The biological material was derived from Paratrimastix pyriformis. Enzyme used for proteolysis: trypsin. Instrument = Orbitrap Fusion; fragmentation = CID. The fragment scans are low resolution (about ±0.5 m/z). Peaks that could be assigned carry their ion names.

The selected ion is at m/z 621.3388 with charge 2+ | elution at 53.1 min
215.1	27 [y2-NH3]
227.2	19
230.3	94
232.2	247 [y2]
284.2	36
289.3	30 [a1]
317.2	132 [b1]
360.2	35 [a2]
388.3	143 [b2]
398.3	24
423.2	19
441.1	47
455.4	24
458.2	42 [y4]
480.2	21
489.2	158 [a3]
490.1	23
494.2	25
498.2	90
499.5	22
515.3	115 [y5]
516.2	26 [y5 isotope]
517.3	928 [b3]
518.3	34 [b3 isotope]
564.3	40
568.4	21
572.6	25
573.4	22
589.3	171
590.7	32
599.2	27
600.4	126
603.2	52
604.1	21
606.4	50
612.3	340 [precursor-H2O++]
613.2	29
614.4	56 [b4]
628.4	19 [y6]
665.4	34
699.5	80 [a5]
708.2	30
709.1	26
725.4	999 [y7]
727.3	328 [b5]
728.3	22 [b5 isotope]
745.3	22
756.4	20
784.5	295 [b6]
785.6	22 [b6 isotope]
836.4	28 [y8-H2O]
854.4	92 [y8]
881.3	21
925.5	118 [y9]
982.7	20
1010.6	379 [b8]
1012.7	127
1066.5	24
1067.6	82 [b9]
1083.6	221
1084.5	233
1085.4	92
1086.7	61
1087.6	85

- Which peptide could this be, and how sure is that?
  (tmt)-SAEPLGPEGR
ID confidence: secure

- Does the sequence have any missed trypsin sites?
  The peptide contains none.

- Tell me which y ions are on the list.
  y2, y4, y5, y6, y7, y8 and y9.

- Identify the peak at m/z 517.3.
  Ion: b3. m/z: 517.3. Corresponds to the first 3 residues (SAE), charge 1+.

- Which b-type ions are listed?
  b1, b2, b3, b4, b5, b6, b8 and b9.